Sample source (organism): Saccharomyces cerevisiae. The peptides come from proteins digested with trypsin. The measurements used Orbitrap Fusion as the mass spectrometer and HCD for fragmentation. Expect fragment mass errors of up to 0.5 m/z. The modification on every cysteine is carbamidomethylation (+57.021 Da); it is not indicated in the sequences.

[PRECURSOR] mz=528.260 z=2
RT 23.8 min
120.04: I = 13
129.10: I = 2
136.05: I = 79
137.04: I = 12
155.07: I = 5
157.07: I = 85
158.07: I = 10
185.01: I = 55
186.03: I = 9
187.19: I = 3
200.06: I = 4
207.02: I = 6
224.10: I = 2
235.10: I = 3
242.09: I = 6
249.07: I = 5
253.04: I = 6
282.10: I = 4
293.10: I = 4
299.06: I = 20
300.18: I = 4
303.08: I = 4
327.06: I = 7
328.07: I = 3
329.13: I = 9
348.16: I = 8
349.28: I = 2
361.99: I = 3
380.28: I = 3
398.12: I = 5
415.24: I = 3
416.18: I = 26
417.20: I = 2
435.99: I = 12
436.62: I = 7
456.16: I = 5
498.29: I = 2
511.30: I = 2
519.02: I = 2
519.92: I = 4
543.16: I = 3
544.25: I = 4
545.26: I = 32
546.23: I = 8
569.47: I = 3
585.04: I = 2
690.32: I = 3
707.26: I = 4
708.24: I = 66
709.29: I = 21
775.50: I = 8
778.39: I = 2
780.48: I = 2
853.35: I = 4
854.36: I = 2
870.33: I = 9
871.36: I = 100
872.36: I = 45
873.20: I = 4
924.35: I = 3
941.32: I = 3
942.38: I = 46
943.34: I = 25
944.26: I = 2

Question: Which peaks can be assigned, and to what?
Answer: 871.36 [y7], 157.07 [a2], 136.05 [immonium Y], 708.24 [y6], 185.01 [b2], 942.38 [y8], 872.36 [y7 iso1], 545.26 [y5], 416.18 [y4], 943.34 [y8 iso1], 435.99 [y7(2+)], 329.13 [y3], 348.16 [b3], 546.23 [y5 iso1], 242.09 [y2], 155.07 [y1], 398.12 [y4-H2O], 853.35 [y7-H2O], 924.35 [y8-H2O], 690.32 [y6-H2O], 511.30 [b4], 224.10 [y2-H2O], 417.20 [y4 iso1]

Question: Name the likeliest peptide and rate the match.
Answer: LAYYESSSK(+8)
How sure: almost certain, 99%

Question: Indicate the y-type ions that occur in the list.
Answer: y1, y2, y3, y4, y5, y6, y7 and y8.

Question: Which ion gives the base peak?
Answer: The peak at m/z 871.36 comes from y7, that is, the last 7 residues (YYESSSK), charge 1+.

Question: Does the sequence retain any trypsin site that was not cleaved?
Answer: Zero.